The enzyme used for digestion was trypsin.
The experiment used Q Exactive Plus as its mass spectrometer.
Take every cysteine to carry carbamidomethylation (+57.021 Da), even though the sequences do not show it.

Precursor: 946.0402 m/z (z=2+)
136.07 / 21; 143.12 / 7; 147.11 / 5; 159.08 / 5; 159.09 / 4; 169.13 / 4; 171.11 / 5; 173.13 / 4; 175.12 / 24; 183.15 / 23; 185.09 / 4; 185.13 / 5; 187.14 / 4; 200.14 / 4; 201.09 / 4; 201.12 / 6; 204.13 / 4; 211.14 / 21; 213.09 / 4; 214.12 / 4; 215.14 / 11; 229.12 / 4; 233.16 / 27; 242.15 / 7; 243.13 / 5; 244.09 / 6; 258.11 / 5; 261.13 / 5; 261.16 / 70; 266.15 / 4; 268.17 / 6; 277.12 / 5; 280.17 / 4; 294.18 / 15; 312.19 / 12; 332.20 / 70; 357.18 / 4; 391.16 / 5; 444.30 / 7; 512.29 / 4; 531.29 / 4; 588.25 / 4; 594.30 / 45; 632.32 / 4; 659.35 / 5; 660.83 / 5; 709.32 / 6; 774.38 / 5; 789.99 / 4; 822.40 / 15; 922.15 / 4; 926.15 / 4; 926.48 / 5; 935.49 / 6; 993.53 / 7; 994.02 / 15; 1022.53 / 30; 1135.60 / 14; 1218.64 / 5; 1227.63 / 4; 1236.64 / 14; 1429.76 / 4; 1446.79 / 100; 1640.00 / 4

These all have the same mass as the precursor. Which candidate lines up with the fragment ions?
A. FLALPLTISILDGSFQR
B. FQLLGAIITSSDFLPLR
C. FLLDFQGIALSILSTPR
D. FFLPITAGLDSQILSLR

Option A, FLALPLTISILDGSFQR. Matched b and y ions stand at 11 for A, 1 for B, 2 for C and 1 for D.

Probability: 0.99
Assignments:
internal IS-CO: 173.13
y(1): 175.12
internal LP-CO: 183.15
internal LA: 185.13
internal LT-CO: 187.14
internal IS: 201.12
internal LP: 211.14
internal LT: 215.14
internal LD: 229.12
a(2): 233.16
b(2): 261.16
internal PLT-H2O: 294.18
internal PLT: 312.19
b(3): 332.20
y(5): 594.30
y(6): 709.32
y(7): 822.40
y(8): 935.49
y(9): 1022.53
y(10): 1135.60
y(11)-H2O: 1218.64
y(11): 1236.64
y(13)-NH3: 1429.76
y(13): 1446.79